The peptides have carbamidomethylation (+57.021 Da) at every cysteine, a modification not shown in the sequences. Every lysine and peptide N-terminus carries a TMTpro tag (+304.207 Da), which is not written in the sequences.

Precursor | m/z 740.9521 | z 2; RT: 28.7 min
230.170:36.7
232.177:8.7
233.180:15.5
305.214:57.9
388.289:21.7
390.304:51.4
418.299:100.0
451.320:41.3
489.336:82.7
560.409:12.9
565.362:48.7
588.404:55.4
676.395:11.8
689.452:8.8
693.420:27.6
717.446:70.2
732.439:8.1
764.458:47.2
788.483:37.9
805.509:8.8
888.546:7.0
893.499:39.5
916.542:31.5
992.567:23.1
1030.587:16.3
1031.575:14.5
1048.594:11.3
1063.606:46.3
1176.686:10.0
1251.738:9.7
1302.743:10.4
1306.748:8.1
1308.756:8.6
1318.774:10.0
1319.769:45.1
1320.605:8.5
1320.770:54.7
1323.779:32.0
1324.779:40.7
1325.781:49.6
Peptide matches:
* IAVEAQNK [99%]
PTMs: only the fixed ones
Chemical formula: C53[13C]14H115N13[15N]4O19
Theoretical neutral mass: 1479.8906 Da
Mass error: -0.7 ppm
Matched intensity: 67%
Protein: Nucleoprotein TPR (TPR, P12270)
Location: 1074-1081
Organism: Homo sapiens
Observed mass: 1479.890 Da
Peak assignments: tag ion (305.214); a1 (390.304); b1 (418.299); y1 (451.320); b2 (489.336); a3 (560.409); y2 (565.362); b3 (588.404); y3-NH3 (676.395); a4 (689.452); y3 (693.420); b4 (717.446); prec-NH3++ (732.439); y4 (764.458); b5 (788.483); a6 (888.546); y5 (893.499); b6 (916.542); y6 (992.567); b7 (1030.587); y7 (1063.606)

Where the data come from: The biological material was derived from Homo sapiens. Recorded for this sample: material: cells. Proteolytic enzyme: trypsin. The spectra were recorded with HCD fragmentation.